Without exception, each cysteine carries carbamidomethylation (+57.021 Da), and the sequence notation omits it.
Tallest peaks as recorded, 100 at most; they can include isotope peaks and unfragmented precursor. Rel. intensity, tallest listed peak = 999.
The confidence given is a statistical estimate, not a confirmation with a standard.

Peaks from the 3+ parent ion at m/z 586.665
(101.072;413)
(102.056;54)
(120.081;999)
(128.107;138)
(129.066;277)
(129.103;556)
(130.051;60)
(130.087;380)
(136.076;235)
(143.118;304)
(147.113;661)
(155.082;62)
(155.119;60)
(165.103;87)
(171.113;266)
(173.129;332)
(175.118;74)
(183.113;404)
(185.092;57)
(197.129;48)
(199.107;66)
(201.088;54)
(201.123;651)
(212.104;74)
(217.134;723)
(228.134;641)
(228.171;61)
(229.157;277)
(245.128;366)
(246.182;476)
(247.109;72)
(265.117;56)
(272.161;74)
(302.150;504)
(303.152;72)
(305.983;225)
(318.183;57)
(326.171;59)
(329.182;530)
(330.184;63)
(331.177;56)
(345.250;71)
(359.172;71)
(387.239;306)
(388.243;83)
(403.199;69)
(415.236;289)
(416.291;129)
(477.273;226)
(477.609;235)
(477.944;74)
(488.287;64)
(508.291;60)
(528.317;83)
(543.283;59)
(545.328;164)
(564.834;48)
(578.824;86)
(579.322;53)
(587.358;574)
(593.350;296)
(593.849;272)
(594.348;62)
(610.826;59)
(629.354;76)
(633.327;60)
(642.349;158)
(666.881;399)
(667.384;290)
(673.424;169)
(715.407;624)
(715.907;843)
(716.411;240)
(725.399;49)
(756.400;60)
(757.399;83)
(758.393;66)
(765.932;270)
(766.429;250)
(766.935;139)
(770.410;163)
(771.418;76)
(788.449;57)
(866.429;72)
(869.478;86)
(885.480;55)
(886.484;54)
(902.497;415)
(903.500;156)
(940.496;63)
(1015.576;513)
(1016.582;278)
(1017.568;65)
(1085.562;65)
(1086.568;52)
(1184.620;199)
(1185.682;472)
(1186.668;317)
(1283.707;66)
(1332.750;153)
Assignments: {"101.072": "a2", "102.056": "E immonium", "120.081": "F immonium", "129.066": "b2", "129.103": "y1-18", "130.087": "y1-17", "143.118": "internal AV-28", "147.113": "y1", "171.113": "internal AV", "173.129": "y3^2+", "183.113": "internal VT-18", "199.107": "internal TP", "201.088": "internal EA", "201.123": "internal VT", "217.134": "internal PF-28", "228.134": "b3", "228.171": "y2-18", "229.157": "y2-17", "245.128": "internal PF", "246.182": "y2", "272.161": "internal AVT", "302.150": "internal PFG", "303.152": "internal PFG M+1", "318.183": "internal FGI", "329.182": "b4", "330.184": "b4 M+1", "345.250": "y3", "403.199": "internal TPFG", "415.236": "internal PFGI", "416.291": "y4", "508.291": "y9^2+", "528.317": "internal PFGIL", "545.328": "y5", "564.834": "y10^2+", "593.350": "y11^2+", "593.849": "y11^2+ M+1", "594.348": "y11^2+ M+2", "666.881": "y12^2+", "667.384": "y12^2+ M+1", "673.424": "y6", "715.407": "y13^2+", "715.907": "y13^2+ M+1", "716.411": "y13^2+ M+2", "725.399": "b8-18", "765.932": "y14^2+", "766.429": "y14^2+ M+1", "766.935": "y14^2+ M+2", "788.449": "y7", "885.480": "y8-17", "886.484": "y8-17 M+1", "902.497": "y8", "903.500": "y8 M+1", "1015.576": "y9", "1016.582": "y9 M+1", "1085.562": "b11", "1086.568": "b11 M+1", "1185.682": "y11", "1332.750": "y12"}
Proposed peptides:
1. GAVTPFGILNDKEAVVK - 99%
PTMs: none
Molecular formula: C80H132N20O24
Calculated mass: 1756.9723 Da
Bond coverage: 15 of 16
Observed mass: 1756.973 Da
Order taken from the database: G1-A2

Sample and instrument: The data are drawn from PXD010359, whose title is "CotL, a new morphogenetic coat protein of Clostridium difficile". Taxonomy: Clostridioides difficile 630. The sample: strain: 630; material: spores; extract: total spore proteins, urea 8 M. Digestion of the proteins employed trypsin. Mass spectrometer Q Exactive HF, fragmentation HCD.